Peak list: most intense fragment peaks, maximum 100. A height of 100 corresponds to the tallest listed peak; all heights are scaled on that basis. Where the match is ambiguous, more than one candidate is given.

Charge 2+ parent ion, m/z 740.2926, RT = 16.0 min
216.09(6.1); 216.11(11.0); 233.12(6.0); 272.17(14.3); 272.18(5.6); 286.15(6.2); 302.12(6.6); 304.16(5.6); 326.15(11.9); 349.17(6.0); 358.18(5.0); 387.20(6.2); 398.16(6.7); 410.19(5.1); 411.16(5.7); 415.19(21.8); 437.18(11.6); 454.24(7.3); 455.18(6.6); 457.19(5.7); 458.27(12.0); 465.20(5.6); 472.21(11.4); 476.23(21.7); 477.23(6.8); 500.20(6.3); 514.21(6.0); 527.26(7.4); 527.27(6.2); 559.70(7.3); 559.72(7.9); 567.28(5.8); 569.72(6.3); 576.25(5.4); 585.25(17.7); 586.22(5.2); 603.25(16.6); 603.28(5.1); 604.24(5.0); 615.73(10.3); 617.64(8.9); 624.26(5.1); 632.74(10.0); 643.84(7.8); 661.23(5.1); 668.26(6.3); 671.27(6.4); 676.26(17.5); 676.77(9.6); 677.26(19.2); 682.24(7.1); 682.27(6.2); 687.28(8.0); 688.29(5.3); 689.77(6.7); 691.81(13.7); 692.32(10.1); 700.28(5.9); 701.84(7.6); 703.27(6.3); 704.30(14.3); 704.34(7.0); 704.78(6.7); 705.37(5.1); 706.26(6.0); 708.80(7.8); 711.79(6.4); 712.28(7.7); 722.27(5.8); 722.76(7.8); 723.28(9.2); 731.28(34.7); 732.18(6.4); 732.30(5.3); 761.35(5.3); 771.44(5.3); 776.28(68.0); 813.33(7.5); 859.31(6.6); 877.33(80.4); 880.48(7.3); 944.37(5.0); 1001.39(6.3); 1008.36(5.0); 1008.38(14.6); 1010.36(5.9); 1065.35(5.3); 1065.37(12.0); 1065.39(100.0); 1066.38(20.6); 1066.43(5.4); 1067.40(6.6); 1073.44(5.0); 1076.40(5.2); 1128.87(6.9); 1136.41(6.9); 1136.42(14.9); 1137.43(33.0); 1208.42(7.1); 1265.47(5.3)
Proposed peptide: GASQAGMTGY[Phospho]GM[Oxidation]PR
Assignment confidence: 0.99
Modified residues: phosphorylation on Y10 and oxidation on M12 | Calculated mass: 1478.5684 Da | Error: +1.6 ppm | Bond coverage: 10 of 13 | Stretches of unproven order: G9-Y10, G11-M12, P13-R14
Peak labels: 272.17: y2 | 302.12: internal GM[Oxidation]P | 326.15: b4-H2O | 387.20: a5 | 398.16: b5-NH3 | 415.19: b5 | 455.18: b6-NH3 | 472.21: b6 | 476.23: y4 | 559.72: y10-H2O^2+ | 585.25: b7-H2O | 603.25: b7 | 632.74: y11^2+ | 676.26: y12^2+ | 687.28: b8-NH3 | 703.27: y13-NH3^2+ | 704.30: b8 | 711.79: y13^2+ | 712.28: y6-CH4SO | 731.28: parent-H2O^2+ | 776.28: y6 | 813.33: y7-CH4SO | 859.31: y7-H2O | 877.33: y7 | 944.37: y8-CH4SO | 1001.39: y9-CH4SO | 1008.36: y8 | 1065.39: y9 | 1136.42: y10 | 1208.42: b12

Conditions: The material is from Homo sapiens. Experimental condition: strain: HEK293T; material: cell lysate; extract: TiO2 phosphopeptide enrichment. The protease used was trypsin.